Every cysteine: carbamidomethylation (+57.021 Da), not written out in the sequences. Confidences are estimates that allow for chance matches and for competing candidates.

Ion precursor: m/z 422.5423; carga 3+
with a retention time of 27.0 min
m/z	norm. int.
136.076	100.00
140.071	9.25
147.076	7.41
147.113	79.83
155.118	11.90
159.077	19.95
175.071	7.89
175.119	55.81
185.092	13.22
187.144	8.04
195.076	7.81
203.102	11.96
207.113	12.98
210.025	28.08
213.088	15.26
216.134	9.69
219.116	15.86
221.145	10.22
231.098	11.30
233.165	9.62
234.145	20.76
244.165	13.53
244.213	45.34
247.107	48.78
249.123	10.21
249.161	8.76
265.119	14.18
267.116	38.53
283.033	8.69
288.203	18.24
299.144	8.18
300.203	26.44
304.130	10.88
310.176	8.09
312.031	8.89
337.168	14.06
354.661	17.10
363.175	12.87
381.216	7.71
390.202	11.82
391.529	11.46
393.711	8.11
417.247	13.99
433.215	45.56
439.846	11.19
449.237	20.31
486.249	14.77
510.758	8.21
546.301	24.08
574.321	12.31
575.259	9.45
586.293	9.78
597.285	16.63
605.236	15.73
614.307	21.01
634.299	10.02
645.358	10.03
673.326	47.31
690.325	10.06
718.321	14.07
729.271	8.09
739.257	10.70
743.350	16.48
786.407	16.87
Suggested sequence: GTSSFISHNTSK [99%]
Modified residues: none | Elemental formula: C53H84N16O20 | Intensity explained: 22% | Bonds covered: 8 of 11 | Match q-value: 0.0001 | Species: Entamoeba histolytica | Observed mass: 1264.605 Da
Peak labels:
147.113 y1
159.077 b2
216.134 y2-H2O
234.145 y2
337.168 y6++
393.711 y7++
449.237 y4
510.758 y9++
586.293 y5
673.326 y6
786.407 y7

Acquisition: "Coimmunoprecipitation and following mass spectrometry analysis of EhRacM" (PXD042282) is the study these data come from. Taxon: Entamoeba histolytica HM-1:IMSS. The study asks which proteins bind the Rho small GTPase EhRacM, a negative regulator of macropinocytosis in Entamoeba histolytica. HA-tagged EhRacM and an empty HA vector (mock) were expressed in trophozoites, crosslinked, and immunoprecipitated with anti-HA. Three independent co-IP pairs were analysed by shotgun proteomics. Conditions of this sample: strain: HM-1:IMSS; material: trophozoites; genotype: empty vector (pEhEx-HA mock); treatment: DSP crosslinking; medium: BIS medium; extract: anti-HA co-immunoprecipitation eluate. The digestion used trypsin. Spectra were acquired on Orbitrap Fusion Lumos.